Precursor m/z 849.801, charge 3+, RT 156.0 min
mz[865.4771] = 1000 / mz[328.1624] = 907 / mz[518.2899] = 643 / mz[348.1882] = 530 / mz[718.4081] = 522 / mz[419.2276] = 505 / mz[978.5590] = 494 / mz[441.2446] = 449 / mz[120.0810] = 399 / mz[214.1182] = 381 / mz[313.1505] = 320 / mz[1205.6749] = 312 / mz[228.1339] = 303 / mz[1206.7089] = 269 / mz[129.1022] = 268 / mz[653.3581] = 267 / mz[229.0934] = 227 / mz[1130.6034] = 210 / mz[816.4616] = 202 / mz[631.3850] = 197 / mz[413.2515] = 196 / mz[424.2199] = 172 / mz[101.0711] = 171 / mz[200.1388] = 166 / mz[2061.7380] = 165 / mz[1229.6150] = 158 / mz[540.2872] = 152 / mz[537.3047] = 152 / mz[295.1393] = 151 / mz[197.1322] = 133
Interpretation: VNNIIEFSPSQINLLFSIVANSK
Reliability: almost certain, 99%
Runners-up: none
Mods: none
Protein: Mitochondrial aspartate-glutamate transporter AGC1 (AGC1, Q12482)
Residues: 372-394
Neutral mass: 2546.381 Da
Matched peaks: 101.0711: imm Q, 120.0810: imm F, 129.1022: y1-18, 200.1388: internal NI-28, 214.1182: b2, 228.1339: internal NI, 229.0934: internal NN, 295.1393: internal PSQ-18, 313.1505: internal PSQ, 328.1624: b3, 348.1882: y3, 413.2515: a4, 419.2276: y4, 424.2199: b4-17, 441.2446: b4, 518.2899: y5, 537.3047: b5-17, 631.3850: y6, 653.3581: internal PSQINL, 718.4081: y7, 865.4771: y8, 978.5590: y9, 1205.6749: y11, 1229.6150: b11

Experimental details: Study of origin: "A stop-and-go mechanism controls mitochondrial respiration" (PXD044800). The analysed material came from Saccharomyces cerevisiae. Sample conditions: material: mitochondria. Peptides were produced with trypsin as the protease. MS used: Orbitrap Exploris 480.